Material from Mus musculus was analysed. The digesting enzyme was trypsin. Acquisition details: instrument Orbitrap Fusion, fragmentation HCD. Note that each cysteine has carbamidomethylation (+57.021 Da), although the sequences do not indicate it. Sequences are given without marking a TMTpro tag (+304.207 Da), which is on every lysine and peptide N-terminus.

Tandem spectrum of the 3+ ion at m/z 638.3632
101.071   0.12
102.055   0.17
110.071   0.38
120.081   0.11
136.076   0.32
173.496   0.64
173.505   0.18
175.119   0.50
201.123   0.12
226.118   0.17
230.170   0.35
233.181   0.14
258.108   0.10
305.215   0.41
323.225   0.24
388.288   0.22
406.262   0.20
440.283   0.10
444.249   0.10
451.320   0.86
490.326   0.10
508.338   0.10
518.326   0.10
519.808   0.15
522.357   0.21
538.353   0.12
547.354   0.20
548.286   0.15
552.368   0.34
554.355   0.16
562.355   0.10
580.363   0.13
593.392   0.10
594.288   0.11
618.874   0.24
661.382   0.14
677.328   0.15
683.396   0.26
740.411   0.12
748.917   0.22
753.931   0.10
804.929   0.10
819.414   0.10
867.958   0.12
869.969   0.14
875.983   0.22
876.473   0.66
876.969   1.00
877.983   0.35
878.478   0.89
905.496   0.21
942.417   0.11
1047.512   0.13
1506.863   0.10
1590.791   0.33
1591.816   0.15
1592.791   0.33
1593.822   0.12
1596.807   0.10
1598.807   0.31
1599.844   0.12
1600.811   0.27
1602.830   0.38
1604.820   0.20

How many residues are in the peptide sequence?
Length: 10 residues.

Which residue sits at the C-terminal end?
Arginine (R).

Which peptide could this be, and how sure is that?
EKLQEEMLQ(deam)R (secure, 98%)

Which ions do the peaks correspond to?
101.071	Imm-Q
102.055	Imm-E
175.119	y1
305.215	intact tag
406.262	a1
490.326	b3^2
548.286	y4
554.355	b4^2
618.874	b5^2
677.328	y5
683.396	b6^2
740.411	y9^2
748.917	b7^2
1047.512	y8

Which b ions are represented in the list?
b3, b4, b5, b6 and b7.

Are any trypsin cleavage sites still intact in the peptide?
Yes; the enzyme missed 1, after K2.